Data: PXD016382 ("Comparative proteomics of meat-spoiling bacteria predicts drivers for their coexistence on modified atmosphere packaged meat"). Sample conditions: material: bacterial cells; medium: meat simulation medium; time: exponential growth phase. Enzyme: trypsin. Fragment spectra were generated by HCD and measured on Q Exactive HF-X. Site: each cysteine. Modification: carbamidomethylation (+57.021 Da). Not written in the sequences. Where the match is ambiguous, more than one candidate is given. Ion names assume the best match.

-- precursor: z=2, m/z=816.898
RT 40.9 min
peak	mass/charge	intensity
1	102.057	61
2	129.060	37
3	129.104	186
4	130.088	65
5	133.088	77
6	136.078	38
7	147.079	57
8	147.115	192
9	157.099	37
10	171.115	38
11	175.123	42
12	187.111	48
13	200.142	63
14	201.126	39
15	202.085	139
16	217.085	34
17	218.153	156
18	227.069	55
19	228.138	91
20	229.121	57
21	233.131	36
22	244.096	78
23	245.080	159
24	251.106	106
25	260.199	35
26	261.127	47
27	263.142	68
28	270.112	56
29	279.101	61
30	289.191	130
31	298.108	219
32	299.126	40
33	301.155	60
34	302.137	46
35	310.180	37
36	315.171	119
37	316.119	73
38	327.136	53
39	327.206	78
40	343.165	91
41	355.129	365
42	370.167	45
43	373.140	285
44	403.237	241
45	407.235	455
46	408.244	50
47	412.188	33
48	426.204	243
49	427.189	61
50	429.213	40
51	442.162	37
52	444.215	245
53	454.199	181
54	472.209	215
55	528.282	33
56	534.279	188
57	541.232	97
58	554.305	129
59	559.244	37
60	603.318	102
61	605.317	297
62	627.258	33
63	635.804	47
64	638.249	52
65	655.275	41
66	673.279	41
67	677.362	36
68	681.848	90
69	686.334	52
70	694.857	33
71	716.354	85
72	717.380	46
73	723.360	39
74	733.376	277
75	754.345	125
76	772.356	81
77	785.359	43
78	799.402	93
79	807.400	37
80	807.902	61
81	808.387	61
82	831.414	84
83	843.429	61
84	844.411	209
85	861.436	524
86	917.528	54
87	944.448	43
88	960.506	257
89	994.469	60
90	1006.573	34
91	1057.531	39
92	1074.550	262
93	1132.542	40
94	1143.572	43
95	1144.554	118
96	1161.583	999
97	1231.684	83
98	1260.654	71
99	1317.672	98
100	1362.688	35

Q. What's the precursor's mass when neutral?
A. (m/z − 1.00728) × 2 = 1631.781 Da.

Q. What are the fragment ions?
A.
ion	m/z
y1 +K	147.115
y2 +A	218.153
y3 +A	289.191
y4 +N	403.237
y5 +M	534.279
y6 +A	605.317
y7 +Q	733.376
y8 +Q	861.436
y9 +V	960.506
y10 +N	1074.550
y11 +S	1161.583
y12 +V	1260.654
y13 +G	1317.672
y14 2+ +A	694.857
b2 +ED	245.080
b3 +A	316.119
b4 +G	373.140
b5 +V	472.209
b6 +S	559.244
b8 +NV	772.356
y1-H2O	129.104
y1-NH3	130.088
y2-H2O	200.142
y2-NH3	201.126
y7-NH3	716.354
y8-NH3	844.411
y10-NH3	1057.531
y11-H2O	1143.572
y11-NH3	1144.554
b2-H2O	227.069
b3-H2O	298.108
b4-H2O	355.129
b5-H2O	454.199
b6-H2O	541.232
b7-H2O	655.275
b8-H2O	754.345
a1	102.057
a2	217.085
a5	444.215
parent-NH3 2+	808.387
int. GV	157.099
int. VS	187.111
int. SN	202.085
int. VQ	228.138
int. DAG	244.096
int. VSN	301.155
int. AGVS	315.171
int. DAGV	343.165
int. SNVQ	429.213

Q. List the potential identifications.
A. EDAGVSNVQQAMNAAK - almost certain, 99%

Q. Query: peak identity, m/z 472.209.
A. m/z 472.209 is b5: the first 5 residues (EDAGV), charge 1+.

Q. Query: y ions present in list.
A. y1, y2, y3, y4, y5, y6, y7, y8, y9, y10, y11, y12, y13 and y14.